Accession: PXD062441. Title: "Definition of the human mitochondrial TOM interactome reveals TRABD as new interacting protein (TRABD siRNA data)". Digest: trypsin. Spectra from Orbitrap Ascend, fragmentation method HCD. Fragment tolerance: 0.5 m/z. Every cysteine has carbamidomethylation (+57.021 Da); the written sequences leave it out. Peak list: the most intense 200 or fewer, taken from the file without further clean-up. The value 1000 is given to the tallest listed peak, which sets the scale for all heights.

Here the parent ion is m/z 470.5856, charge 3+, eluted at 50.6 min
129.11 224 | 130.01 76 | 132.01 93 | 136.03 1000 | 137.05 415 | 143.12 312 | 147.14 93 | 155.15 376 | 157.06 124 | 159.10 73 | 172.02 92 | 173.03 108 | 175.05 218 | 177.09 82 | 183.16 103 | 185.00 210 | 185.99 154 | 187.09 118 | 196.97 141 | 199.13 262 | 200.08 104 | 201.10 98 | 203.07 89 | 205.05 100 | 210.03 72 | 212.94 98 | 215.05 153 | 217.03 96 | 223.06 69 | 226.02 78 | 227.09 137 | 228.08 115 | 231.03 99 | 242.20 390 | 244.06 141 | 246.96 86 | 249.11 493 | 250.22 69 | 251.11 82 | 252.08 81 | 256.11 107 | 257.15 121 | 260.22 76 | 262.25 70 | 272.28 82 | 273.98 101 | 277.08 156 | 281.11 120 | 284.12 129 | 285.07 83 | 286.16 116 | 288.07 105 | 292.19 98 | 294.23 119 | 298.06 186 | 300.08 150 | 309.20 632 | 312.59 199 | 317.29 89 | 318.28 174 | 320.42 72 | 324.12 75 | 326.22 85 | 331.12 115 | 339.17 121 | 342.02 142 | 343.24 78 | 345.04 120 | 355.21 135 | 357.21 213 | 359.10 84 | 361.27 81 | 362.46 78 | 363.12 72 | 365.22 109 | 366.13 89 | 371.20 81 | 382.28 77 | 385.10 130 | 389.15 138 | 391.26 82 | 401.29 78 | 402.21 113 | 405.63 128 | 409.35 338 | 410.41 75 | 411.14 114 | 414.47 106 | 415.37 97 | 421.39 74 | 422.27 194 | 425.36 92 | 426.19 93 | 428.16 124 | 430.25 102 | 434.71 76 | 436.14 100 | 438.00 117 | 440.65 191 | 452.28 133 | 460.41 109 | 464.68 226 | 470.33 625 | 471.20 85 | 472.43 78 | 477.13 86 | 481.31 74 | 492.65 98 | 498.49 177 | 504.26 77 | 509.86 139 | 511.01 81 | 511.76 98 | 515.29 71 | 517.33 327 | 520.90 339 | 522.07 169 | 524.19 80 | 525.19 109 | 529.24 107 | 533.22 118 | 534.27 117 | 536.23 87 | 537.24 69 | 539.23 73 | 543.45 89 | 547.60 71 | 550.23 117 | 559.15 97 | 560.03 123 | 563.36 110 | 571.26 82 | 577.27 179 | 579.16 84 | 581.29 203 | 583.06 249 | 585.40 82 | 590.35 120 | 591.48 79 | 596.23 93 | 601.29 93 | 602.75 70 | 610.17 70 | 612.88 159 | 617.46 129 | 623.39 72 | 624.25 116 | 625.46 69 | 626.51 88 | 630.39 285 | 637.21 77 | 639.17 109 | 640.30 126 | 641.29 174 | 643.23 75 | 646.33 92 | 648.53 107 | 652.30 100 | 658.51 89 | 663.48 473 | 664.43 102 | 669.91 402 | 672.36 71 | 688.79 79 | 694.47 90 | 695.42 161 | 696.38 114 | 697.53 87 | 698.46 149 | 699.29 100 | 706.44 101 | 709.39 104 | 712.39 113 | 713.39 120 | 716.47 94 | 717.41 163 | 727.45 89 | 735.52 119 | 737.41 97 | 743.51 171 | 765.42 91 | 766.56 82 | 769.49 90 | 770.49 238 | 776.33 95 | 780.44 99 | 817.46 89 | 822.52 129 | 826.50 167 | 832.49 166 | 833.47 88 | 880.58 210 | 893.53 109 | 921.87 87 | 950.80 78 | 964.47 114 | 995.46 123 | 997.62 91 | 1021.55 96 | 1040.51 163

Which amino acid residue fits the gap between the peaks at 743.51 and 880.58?
Spacing 137.07 -> histidine (H), residue mass 137.06.

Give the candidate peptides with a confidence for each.
AGGALCHILGAAYK[+8.0142]
How sure: 99%
Lower-ranked matches: none found

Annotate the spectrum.
136.03 [immonium Y] | 669.91 [y13^2] | 155.15 [y1] | 520.90 [y9^2] | 409.35 [y11^3] | 517.33 [y5] | 630.39 [y6] | 129.11 [b2] | 880.58 [y8] | 318.28 [y2] | 743.51 [y7] | 1040.51 [y9] | 612.88 [y11^2] | 257.15 [b4] | 893.53 [b9] | 780.44 [b8] | 1021.55 [b11]

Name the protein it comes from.
SWI/SNF complex subunit SMARCC1 (SMARCC1, Q92922), residues 114 to 127.

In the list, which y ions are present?
y1, y2, y5, y6, y7, y8, y9, y11 and y13.